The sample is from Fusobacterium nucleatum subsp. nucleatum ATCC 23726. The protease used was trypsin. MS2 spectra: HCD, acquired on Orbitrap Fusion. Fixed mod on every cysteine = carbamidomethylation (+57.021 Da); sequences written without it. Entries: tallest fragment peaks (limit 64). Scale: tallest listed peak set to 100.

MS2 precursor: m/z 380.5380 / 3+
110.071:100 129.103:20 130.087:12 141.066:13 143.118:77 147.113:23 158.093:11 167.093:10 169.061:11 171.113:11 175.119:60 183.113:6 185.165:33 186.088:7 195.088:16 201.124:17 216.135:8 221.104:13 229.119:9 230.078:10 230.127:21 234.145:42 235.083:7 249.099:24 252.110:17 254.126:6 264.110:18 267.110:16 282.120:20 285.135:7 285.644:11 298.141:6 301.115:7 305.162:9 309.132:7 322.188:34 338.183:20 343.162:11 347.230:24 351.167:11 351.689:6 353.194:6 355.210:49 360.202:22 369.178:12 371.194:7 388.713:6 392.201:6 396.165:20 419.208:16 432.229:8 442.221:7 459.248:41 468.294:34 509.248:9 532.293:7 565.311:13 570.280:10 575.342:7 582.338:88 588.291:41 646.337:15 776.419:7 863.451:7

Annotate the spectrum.
ion	m/z
y1+ +R	175.119
y3+ +PM[+15.9949]	419.208
y4+ +L	532.293
y5+ +N	646.337
y6++ +H	392.201
y1-NH3+	158.093
y3-CH4SO+	355.210
y4-CH4SO+	468.294
y5-CH4SO+	582.338
y6-CH4SO++	360.202
y7-CH4SO+	776.419
y8-CH4SO+	863.451
a2+	185.165
internal-SGH-H2O	264.110
internal-SGH	282.120
internal-GHN	309.132
internal-SGHN	396.165
imm H	110.071

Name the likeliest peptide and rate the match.
IVSGHNLPM[+15.9949]R
Chance of being right: 98%

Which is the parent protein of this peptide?
Beta-eliminating lyase (tnaA, D5RF17), residues 522 to 531.

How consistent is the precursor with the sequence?
That is an error of +0.4 ppm, since the calculated m/z is 380.5378.

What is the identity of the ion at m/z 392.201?
The ion observed at m/z 392.201 is y6++. It represents the last 6 residues (HNLPMR), charge 2+.

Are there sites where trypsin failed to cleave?
Zero missed sites.